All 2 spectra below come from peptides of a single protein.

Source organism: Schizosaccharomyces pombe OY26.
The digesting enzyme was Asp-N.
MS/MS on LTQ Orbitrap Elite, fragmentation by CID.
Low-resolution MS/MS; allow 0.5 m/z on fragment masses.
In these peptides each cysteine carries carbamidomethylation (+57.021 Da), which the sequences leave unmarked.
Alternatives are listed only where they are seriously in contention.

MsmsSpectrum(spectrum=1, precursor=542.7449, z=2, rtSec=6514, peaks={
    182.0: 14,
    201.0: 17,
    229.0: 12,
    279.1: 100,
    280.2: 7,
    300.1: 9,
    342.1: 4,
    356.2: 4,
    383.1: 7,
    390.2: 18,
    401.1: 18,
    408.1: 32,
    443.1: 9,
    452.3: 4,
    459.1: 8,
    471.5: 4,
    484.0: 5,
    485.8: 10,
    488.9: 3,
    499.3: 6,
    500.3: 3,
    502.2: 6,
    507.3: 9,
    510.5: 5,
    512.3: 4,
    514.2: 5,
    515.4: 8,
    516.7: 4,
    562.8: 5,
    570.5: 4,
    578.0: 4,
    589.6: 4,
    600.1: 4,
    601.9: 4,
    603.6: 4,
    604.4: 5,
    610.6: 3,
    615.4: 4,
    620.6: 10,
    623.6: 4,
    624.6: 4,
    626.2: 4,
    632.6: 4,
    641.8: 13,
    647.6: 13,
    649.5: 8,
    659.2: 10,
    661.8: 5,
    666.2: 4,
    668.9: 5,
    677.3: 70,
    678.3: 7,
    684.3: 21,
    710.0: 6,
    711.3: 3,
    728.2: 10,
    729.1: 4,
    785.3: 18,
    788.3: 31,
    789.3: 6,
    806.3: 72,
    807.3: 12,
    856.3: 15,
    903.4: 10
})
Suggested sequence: DLATFEEPY
Estimated confidence: 0.99
What each peak is: 182.0: y1, 201.0: a2, 229.0: b2, 279.1: y2, 300.1: b3, 383.1: b4-H2O, 390.2: y3-H2O, 401.1: b4, 408.1: y3, 659.2: b6-H2O, 666.2: y5-H2O, 677.3: b6, 678.3: b6 isotope, 684.3: y5, 785.3: y6, 788.3: b7-H2O, 789.3: b7-H2O isotope, 806.3: b7, 807.3: b7 isotope, 856.3: y7, 903.4: b8

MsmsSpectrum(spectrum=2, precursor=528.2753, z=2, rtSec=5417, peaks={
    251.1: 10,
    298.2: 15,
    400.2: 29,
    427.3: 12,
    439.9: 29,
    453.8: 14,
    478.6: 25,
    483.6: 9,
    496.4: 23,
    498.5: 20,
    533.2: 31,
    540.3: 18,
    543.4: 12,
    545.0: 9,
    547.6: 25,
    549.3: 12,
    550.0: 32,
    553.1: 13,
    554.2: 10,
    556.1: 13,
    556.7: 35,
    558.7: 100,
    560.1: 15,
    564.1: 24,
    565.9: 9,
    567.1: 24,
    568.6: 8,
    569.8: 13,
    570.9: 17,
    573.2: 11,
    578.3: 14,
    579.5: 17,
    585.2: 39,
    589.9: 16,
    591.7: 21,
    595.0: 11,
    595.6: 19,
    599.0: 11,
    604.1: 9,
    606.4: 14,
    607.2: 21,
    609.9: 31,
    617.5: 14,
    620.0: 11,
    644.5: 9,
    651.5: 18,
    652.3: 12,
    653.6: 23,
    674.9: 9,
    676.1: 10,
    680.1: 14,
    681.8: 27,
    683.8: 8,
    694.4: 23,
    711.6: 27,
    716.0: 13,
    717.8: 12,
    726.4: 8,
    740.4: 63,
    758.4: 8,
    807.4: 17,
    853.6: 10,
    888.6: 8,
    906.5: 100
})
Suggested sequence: DSISLKYVM
Estimated confidence: 0.99
What each peak is: 298.2: b3-H2O, 540.3: y4, 644.5: b6, 653.6: y5, 740.4: y6, 807.4: b7, 853.6: y7, 888.6: b8-H2O, 906.5: b8

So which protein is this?
Eukaryotic translation initiation factor 3 subunit A (tif32, O74760).

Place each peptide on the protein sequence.
DSISLKYVM (437-445), DLATFEEPY (446-454).

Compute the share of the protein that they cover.
The peptides include 18 of the 932 residues of the protein (2%).